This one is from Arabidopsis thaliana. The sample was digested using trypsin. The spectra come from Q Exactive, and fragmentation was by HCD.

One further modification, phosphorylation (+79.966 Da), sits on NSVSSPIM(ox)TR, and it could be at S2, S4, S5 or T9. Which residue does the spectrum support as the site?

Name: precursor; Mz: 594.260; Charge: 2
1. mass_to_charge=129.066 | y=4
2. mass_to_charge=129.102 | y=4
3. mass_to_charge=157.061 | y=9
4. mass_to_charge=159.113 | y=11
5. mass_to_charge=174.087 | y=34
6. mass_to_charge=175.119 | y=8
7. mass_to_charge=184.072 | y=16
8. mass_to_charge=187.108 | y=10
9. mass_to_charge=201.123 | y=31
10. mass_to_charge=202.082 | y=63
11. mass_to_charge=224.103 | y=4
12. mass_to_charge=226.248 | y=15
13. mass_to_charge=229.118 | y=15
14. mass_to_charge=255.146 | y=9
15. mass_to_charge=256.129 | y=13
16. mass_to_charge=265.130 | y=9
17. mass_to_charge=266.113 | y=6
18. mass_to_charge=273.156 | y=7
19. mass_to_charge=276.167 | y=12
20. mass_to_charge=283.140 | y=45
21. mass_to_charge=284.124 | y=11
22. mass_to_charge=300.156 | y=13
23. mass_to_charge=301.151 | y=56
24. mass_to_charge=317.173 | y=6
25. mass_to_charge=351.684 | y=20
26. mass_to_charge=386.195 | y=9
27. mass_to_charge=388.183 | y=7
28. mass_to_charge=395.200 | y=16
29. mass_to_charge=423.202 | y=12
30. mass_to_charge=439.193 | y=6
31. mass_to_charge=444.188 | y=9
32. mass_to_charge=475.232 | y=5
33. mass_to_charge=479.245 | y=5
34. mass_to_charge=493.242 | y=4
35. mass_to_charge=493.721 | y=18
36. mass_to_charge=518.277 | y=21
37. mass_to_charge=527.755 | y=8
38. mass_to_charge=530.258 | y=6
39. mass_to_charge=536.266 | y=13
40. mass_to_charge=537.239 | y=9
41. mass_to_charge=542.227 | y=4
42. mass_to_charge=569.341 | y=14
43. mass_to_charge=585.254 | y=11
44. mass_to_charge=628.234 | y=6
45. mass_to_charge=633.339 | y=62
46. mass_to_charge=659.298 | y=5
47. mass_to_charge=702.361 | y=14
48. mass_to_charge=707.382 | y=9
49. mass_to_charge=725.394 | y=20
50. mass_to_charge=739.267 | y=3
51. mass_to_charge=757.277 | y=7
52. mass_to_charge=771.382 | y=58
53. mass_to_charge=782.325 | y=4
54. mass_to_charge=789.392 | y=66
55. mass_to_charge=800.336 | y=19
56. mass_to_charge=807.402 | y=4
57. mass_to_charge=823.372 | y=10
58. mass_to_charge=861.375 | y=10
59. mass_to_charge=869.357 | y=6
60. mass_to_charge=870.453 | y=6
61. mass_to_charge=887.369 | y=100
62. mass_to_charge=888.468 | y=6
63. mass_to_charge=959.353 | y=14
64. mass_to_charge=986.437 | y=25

The modification lies on S5, hence NSVSS(ph)PIM(ox)TR. Fits S5, not S4: b4 at 388.183 and y6 at 800.336. The observation of b2 at 202.082, b3 at 301.151 and y7 at 887.369 is consistent with S5 and inconsistent with S2. Fits S5, not T9: y2 at 276.167, y3 at 423.202 and y5 at 633.339.

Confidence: 0.99
Matched peaks:
m/z 159.11: SV-CO internal
m/z 174.09: a2
m/z 175.12: y1
m/z 184.07: b2-H2O
m/z 187.11: SV internal
m/z 202.08: b2
m/z 273.16: a3
m/z 276.17: y2
m/z 283.14: b3-H2O
m/z 284.12: b3-NH3
m/z 301.15: b3
m/z 317.17: y5++
m/z 351.68: y6-H3PO4++
m/z 388.18: b4
m/z 395.20: y7-H3PO4++
m/z 423.20: y3
m/z 444.19: y7++
m/z 493.72: y8++
m/z 518.28: y4-H2O
m/z 537.24: y9++
m/z 569.34: y5-CH4SO
m/z 585.25: prec-H2O++
m/z 633.34: y5
m/z 702.36: y6-H3PO4
m/z 782.33: y6-H2O
m/z 789.39: y7-H3PO4
m/z 800.34: y6
m/z 823.37: y7-CH4SO
m/z 869.36: y7-H2O
m/z 887.37: y7
m/z 888.47: y8-H3PO4
m/z 986.44: y8